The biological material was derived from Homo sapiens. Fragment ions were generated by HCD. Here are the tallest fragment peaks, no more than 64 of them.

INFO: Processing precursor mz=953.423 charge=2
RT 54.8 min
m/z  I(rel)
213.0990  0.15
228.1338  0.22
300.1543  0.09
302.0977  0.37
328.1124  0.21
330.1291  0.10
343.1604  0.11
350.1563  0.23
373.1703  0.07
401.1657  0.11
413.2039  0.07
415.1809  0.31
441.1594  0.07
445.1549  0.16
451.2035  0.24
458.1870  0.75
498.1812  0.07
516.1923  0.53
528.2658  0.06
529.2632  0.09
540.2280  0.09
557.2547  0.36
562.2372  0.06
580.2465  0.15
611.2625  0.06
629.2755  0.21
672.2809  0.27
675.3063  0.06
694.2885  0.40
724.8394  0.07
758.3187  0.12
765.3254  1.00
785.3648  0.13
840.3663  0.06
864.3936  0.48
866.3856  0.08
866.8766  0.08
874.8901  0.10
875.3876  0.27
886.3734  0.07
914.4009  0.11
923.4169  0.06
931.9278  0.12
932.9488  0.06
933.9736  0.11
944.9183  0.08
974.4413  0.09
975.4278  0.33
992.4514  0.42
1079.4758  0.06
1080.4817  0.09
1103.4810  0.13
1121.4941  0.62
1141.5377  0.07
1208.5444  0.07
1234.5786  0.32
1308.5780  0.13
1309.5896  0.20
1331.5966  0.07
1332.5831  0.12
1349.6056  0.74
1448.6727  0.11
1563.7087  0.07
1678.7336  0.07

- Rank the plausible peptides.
  * [Carbamyl]-LADDVDLEQVANETHGH (prob. 99%)

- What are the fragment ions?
  213.0990 is y2, 350.1563 is y3, 451.2035 is y4, 580.2465 is y5, 694.2885 is y6, 765.3254 is y7, 864.3936 is y8, 992.4514 is y9, 1121.4941 is y10, 1234.5786 is y11, 1349.6056 is y12, 675.3063 is y12++, 1448.6727 is y13, 724.8394 is y13++, 1563.7087 is y14, 1678.7336 is y15, 875.3876 is y16++, 228.1338 is b2, 343.1604 is b3, 458.1870 is b4, 557.2547 is b5, 672.2809 is b6, 785.3648 is b7, 914.4009 is b8, 1141.5377 is b10, 562.2372 is y5-H2O, 974.4413 is y9-H2O, 975.4278 is y9-NH3, 1103.4810 is y10-H2O, 1331.5966 is y12-H2O, 1332.5831 is y12-NH3, 866.3856 is y16-H2O++, 1309.5896 is b12-NH3, 529.2632 is a5, 944.9183 is p-NH3++, 302.0977 is internal-ADD, 330.1291 is internal-DDV, 401.1657 is internal-ADDV, 445.1549 is internal-DDVD

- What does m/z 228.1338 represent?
  Peak at m/z 228.1338, assigned b2: the first 2 residues (LA), charge 1+.

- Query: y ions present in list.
  y2, y3, y4, y5, y6, y7, y8, y9, y10, y11, y12, y13, y14, y15 and y16.